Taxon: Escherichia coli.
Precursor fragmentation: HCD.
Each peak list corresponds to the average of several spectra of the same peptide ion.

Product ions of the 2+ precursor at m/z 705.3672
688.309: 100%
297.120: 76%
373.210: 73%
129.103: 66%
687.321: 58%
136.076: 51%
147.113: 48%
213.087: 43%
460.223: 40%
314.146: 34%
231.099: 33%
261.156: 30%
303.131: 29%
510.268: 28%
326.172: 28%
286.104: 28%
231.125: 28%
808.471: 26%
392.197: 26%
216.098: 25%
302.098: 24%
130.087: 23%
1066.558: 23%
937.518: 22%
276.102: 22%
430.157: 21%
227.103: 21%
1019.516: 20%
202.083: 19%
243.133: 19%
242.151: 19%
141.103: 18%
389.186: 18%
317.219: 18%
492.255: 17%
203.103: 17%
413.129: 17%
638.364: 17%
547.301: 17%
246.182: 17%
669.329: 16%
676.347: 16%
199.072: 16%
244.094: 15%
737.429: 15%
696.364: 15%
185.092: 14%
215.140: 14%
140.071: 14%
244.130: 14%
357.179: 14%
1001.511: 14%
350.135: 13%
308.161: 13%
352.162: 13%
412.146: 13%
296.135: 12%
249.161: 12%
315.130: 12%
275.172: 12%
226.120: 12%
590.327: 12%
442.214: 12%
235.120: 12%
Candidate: ETLED[Methyl]AVKHPEK
How sure: 98%
Mods: methylation on D5; Calculated monoisotopic mass: 1408.7198 Da; Matched intensity: 33%; Bonds covered: 9 of 11; Protein: Autonomous glycyl radical cofactor (grcA, P68066); Location: 81-92; Species: Escherichia coli; Order taken from the database: E1-T2, P10-E11
Peak assignments:
  147.113 y1 +K
  373.210 y3 +PE
  510.268 y4 +H
  638.364 y5 +K
  737.429 y6 +V
  808.471 y7 +A
  937.518 y8 +D[Methyl]
  1066.558 y9 +E
  590.327 y10^2 +L
  231.099 b2 +ET
  129.103 y1-H2O
  130.087 y1-NH3
  492.255 y4-H2O
  213.087 b2-H2O
  326.172 b3-H2O
  1019.516 b9-H2O
  203.103 a2
  696.364 prec-H2O^2